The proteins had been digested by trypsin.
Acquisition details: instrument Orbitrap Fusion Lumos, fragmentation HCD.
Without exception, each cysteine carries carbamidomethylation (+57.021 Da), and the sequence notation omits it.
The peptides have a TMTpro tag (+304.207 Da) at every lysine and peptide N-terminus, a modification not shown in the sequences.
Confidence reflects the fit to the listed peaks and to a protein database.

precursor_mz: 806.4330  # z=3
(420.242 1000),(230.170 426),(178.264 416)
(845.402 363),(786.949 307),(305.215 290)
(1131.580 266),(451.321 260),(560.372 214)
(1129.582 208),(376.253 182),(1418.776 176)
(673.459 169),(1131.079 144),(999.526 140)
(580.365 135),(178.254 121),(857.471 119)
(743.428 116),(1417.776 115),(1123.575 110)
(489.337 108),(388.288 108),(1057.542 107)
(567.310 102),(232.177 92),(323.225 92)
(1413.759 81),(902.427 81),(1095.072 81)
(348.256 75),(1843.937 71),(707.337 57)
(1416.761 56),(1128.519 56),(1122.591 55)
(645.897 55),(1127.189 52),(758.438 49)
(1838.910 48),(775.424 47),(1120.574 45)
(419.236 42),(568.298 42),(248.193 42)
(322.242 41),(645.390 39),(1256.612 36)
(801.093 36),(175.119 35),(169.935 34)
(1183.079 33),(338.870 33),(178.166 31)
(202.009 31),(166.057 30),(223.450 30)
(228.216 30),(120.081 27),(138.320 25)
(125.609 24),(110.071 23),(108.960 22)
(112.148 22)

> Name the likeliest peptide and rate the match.
N(+0.98)FYDGPEKNYEK, 0.99

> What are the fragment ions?
imm. F (120.081); whole tag (305.215); b1 (420.242); y1 (451.321); b2 (567.310); y2 (580.365); y5^2 (645.390); y5^2 iso1 (645.897); y3 (743.428); y7^2 (758.438); y8^2 (786.949); b4 (845.402); y4 (857.471); b5 (902.427); y11^2 (999.526); b7 (1128.519)

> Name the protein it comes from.
NADH dehydrogenase [ubiquinone] 1 beta subcomplex subunit 5, mitochondrial (Ndufb5, Q9CQH3), residues 124 to 135.

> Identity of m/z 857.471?
m/z 857.471 is due to y4, that is, the last 4 residues (NYEK), charge 1+.